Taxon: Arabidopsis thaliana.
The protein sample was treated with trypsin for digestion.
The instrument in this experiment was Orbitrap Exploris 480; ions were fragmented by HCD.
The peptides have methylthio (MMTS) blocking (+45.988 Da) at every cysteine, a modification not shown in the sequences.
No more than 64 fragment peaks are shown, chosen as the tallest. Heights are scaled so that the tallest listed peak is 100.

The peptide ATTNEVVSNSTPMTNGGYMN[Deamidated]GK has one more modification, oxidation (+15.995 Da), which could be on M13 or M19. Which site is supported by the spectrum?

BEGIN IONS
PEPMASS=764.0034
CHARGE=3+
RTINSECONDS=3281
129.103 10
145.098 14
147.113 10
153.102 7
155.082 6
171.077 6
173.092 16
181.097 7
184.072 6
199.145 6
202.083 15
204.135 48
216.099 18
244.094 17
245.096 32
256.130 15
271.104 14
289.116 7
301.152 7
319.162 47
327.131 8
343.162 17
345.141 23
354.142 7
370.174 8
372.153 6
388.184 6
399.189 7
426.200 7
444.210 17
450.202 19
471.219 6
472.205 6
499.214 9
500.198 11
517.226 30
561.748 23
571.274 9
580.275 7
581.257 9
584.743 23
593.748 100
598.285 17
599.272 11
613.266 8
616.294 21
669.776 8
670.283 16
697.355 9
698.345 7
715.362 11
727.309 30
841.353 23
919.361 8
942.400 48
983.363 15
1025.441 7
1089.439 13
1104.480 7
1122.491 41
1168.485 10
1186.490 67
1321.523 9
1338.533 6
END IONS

ATTNEVVSNSTPM[Oxidation]TNGGYMN[Deamidated]GK, with M13 as the site. ion(s): y7 at 727.309, y8 at 841.353 and y9 at 942.400 | fits: M13 | does not fit: M19.

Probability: 0.98
Interpreted peaks:
129.10: y1-H2O
145.10: a2
147.11: y1
155.08: b2-H2O
173.09: b2
184.07: int(SN-H2O)
199.15: int(VV)
202.08: int(SN)
204.14: y2
216.10: int(TN)
244.09: int(NE)
245.10: int(PM[Oxidation])
256.13: b3-H2O
271.10: int(SNS-H2O)
289.12: int(SNS)
301.15: y3-H2O
319.16: y3
327.13: y6-NH3^2
343.16: int(NEV)
345.14: int(TNE)
370.17: b4-H2O
388.18: b4
444.21: int(TNEV)
450.20: y4
499.21: b5-H2O
500.20: b5-NH3
517.23: b5
561.75: y11-CH4SO^2
584.74: y11-H2O^2
593.75: y11^2
598.29: b6-H2O
599.27: b6-NH3
613.27: y5
616.29: b6
670.28: y6
697.36: b7-H2O
715.36: b7
727.31: y7
841.35: y8
942.40: y9
1025.44: y10-CH4SO
1089.44: y10
1122.49: y11-CH4SO
1168.49: y11-H2O
1186.49: y11